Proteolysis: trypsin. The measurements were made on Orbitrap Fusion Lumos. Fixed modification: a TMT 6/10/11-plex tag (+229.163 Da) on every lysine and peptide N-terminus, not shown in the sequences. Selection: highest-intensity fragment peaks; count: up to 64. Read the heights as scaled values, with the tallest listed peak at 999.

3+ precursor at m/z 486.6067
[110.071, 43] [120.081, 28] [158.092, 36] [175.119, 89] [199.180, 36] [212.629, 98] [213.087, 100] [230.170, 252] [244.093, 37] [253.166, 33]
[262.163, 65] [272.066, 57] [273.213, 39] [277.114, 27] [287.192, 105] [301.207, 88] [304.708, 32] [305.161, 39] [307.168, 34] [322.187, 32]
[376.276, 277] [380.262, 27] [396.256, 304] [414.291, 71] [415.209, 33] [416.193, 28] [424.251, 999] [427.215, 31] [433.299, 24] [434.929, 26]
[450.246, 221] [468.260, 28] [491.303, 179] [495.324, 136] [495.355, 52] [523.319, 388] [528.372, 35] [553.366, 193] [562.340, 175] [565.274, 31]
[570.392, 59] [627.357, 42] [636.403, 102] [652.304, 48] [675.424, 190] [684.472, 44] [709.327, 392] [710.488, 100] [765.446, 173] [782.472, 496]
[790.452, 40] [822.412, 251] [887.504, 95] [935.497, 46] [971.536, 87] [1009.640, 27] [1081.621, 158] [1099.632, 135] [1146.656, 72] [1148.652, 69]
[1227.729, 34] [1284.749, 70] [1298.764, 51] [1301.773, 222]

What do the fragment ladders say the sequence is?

For precursor m/z 486.6067 and charge 3+: neutral mass 1456.798 Da.

The y-ion series, read from the C-terminus, with a start of 19.018 (water plus a proton):
y1 175.119: +156.101 = R
y2 322.187: +147.068 = F
y3 450.246: +128.059 = Q
y4 565.274: +115.028 = D
y5 652.304: +87.030 = S
y6 709.327: +57.023 = G
y7 822.412: +113.085 = L/I
y8 935.497: +113.085 = L/I
Beyond the last y ion, up to the whole peptide (MH+): 522.31 = a gap, perhaps H + R, after taking off the terminal +229.16

b ions, from the N-terminus, starting at a proton (1.007):
b1 287.192: +286.185 = G with the terminal +229.16
b2 424.251: +137.059 = H
b3 523.319: +99.068 = V
b4 636.403: +113.084 = L/I

The matched peptide reads GHVLIGSDQFR and has a calculated mass of 1456.799 Da. The mass differences alone cannot distinguish L from I.

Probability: 99%
Explained peaks: immonium H = 110.07, immonium F = 120.08, y1-NH3 = 158.09, y1 = 175.12, b2^2+ = 212.63, cleaved tag = 230.17, internal DQ = 244.09, b3^2+ = 262.16, b1 = 287.19, y2-NH3 = 305.16, y2 = 322.19, a2 = 396.26, b2 = 424.25, y3 = 450.25, a3 = 495.32, b3 = 523.32, y4 = 565.27, b4 = 636.40, y5 = 652.30, y6 = 709.33, y7 = 822.41, y8 = 935.50